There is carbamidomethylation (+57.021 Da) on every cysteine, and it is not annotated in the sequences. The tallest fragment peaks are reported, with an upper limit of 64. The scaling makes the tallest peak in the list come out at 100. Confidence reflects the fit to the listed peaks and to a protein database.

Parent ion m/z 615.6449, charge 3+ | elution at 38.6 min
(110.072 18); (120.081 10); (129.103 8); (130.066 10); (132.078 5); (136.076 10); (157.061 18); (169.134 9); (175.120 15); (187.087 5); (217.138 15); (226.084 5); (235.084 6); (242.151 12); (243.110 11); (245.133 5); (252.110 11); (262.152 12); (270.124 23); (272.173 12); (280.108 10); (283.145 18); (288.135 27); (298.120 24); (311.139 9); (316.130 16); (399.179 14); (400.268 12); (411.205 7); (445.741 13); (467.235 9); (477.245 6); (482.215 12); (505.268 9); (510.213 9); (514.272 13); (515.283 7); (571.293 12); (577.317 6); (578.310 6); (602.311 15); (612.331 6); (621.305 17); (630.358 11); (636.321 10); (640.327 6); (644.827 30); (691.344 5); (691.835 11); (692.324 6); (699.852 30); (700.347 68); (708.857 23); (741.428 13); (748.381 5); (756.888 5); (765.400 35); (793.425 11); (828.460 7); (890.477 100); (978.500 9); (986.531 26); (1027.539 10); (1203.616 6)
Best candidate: EWIQFNHPYTEKPR (confident, 99%)
Formula: C86H121N23O23
Theoretical neutral mass: 1843.9006 Da
Precursor error: +6.7 ppm
Bonds covered: 11 of 13
From protein: Kelch domain-containing protein 2 (KLHDC2, Q9Y2U9)
Taxon: Homo sapiens
Assigned peaks: 110.072 = imm(H); 120.081 = imm(F); 136.076 = imm(Y); 175.120 = y1; 242.151 = internal IQ; 252.110 = internal NH; 272.173 = y2; 288.135 = a2; 298.120 = b2-18; 316.130 = b2; 399.179 = internal FNH; 400.268 = y3; 411.205 = b3-18; 445.741 = y7^2; 505.268 = y8-18^2; 514.272 = y8^2; 571.293 = y9^2; 630.358 = y5; 636.321 = y10-17^2; 644.827 = y10^2; 699.852 = y11-18^2; 700.347 = y11-17^2; 708.857 = y11^2; 756.888 = y12-17^2; 765.400 = y12^2; 793.425 = y6; 890.477 = y7; 1027.539 = y8

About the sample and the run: The sample was sourced from Homo sapiens. Ion dissociation was performed by HCD.